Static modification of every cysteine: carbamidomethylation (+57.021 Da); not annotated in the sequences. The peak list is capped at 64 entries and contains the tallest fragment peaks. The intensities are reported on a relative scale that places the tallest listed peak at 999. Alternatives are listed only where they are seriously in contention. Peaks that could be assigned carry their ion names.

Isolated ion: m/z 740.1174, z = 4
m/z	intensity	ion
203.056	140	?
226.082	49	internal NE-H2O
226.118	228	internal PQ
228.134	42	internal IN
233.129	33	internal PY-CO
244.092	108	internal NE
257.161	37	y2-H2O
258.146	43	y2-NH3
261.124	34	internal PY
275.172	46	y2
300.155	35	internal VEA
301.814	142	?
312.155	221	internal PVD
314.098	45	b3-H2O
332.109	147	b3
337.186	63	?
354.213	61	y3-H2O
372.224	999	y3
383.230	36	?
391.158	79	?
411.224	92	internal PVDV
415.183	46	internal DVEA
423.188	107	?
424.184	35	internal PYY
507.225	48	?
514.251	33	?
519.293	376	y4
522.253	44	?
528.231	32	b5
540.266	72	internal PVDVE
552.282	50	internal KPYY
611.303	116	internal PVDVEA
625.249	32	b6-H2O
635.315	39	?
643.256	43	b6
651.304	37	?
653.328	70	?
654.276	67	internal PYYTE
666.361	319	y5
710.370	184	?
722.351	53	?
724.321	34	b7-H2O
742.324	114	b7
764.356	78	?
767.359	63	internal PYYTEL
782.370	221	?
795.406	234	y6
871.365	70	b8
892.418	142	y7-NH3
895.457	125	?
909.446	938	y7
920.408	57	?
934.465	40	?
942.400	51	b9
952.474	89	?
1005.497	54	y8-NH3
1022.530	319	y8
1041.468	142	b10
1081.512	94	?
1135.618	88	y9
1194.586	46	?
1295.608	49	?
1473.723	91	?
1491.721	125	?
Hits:
1. SDEPVDVEAVKPYYTELINEFFPQK, confident
PTMs: none | Molecular formula: C137H201N29O44 | Calculated monoisotopic mass: 2956.4382 Da | Mass error: +0.8 ppm | Backbone bonds with an ion: 15 of 24 | Species: Sordaria macrospora

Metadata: Material from Sordaria macrospora was analysed. Conditions of this sample: strain: R19027 (wild type); genotype: wild type; genome: PRJNA391581; material: mycelium; time: 7 days; medium: BMM liquid medium; method: trypsin digestion, pH 8. Protease used: trypsin.